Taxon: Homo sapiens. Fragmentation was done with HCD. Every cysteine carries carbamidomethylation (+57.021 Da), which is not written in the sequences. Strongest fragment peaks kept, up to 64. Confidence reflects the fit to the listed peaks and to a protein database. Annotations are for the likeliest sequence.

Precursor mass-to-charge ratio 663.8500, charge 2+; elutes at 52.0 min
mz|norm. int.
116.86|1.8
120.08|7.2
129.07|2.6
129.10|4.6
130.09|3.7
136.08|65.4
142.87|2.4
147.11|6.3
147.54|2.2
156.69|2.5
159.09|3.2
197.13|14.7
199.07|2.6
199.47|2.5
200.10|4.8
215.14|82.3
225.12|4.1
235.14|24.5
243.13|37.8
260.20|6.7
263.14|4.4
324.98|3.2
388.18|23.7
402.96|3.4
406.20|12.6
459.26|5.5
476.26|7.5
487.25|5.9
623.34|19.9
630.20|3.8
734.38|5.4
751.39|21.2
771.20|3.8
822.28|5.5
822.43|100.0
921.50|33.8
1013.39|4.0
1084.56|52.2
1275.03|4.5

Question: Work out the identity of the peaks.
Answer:
mz,ion
147.11,y_1
260.20,y_2
623.34,y_5
751.39,y_6
822.43,y_7
921.50,y_8
1084.56,y_9
243.13,b_2
406.20,b_3
129.10,y_1-H2O
130.09,y_1-NH3
225.12,b_2-H2O
388.18,b_3-H2O
487.25,b_4-H2O
215.14,a_2
200.10,internal-AQ
235.14,internal-YV-CO
263.14,internal-YV
120.08,imm. F
136.08,imm. Y

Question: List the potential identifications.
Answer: EIYVAQFSEIK
Est. probability: 99%

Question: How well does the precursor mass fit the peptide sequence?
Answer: Against the calculated m/z of 663.8506, the error is -1.0 ppm.

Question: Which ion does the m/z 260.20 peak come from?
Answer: Peak at m/z 260.20, assigned y_2: the last 2 residues (IK), charge 1+.

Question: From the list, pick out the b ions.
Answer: b2 and b3.

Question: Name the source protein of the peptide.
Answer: Bridging integrator 2 (BIN2, Q9UBW5), residues 126 to 136.